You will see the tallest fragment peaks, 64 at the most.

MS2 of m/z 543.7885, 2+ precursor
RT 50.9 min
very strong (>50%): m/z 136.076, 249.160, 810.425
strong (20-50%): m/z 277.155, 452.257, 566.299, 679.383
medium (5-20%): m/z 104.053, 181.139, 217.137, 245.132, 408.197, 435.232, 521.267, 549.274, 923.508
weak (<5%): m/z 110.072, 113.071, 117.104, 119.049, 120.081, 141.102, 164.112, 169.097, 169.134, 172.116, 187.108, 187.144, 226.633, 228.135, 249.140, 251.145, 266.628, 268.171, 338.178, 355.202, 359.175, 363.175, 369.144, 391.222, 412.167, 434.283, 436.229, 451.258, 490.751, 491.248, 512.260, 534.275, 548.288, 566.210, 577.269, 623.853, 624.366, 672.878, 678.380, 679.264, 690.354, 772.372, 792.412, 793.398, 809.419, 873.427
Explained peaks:
- y1, 181.14
- y2, 268.17
- y3, 355.20
- y4, 452.26
- y4++, 226.63
- y5, 566.30
- y6, 679.38
- y7, 810.43
- y8, 923.51
- b2, 277.16
- b3, 408.20
- y1-NH3, 164.11
- y2-NH3, 251.15
- y3-NH3, 338.18
- y4-NH3, 435.23
- y5-H2O, 548.29
- y5-NH3, 549.27
- y7-H2O, 792.41
- y7-NH3, 793.40
- a2, 249.16
- IM-CO internal, 217.14
- LN internal, 228.14
- IM internal, 245.13
- MLN internal, 359.18
- Imm-M, 104.05
- Imm-Y, 136.08
Possible identities:
1. YIMLNPSSR[Label:13C(6)] (0.99)
Mods: a heavy SILAC label on R9
Chemical formula: C41[13C]6H77N13O14S
Precursor error: -1.0 ppm
Intensity explained: 89%
Bond coverage: 8 of 8
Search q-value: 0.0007
Organism: Homo sapiens
Measured neutral mass: 1085.562 Da
Order taken from the database: none

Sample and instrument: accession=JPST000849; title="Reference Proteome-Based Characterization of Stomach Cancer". The sample was obtained from Homo sapiens. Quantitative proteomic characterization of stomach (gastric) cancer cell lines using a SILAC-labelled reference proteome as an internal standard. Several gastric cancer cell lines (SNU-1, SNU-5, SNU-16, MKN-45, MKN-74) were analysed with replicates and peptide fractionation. Gastric cancer cell lysates mixed with a heavy SILAC-labelled reference proteome, digested, peptides fractionated, and fractions analysed by LC-MS/MS on a Q Exactive. Peptides were generated by digestion with trypsin. Fragmentation by HCD; spectra measured on Q Exactive.